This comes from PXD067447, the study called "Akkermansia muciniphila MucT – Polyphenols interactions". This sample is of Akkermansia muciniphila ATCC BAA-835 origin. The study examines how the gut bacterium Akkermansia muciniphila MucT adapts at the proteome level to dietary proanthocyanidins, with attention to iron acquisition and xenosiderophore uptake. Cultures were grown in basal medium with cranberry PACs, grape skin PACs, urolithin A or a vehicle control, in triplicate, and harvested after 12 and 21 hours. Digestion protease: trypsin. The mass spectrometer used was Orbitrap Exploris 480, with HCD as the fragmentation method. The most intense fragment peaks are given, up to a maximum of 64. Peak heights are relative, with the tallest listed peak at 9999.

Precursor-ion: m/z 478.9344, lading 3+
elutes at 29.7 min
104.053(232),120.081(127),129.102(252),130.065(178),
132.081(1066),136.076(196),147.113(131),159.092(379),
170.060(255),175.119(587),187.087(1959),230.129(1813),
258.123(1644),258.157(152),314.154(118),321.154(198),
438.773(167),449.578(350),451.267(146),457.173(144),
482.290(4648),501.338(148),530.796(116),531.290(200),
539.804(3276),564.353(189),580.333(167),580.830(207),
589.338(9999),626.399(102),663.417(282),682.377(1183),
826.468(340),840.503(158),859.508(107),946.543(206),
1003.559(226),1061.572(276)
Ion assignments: 136.076 [Imm-Y], 159.092 [Imm-W], 175.119 [y1+], 230.129 [a2+], 258.123 [b2+], 321.154 [y2-NH3+], 438.773 [y7++], 451.267 [y3+], 482.290 [y8++], 530.796 [y9-H2O++], 531.290 [y9-NH3++], 539.804 [y9++], 564.353 [y4+], 580.333 [y10-H2O++], 580.830 [y10-NH3++], 589.338 [y10++], 663.417 [y5+], 682.377 [y11++], 859.508 [y7-NH3+], 946.543 [y8-NH3+], 1061.572 [y9-NH3+]
Rank 1: AWVDSGRVLLYR
Confidence: near certain, 99%
Modifications: none
Mass error: +2.4 ppm
Matched intensity: 81%
Cleavages seen: 9 of 11
Protein's organism: Akkermansia muciniphila
Precursor neutral mass: 1433.781 Da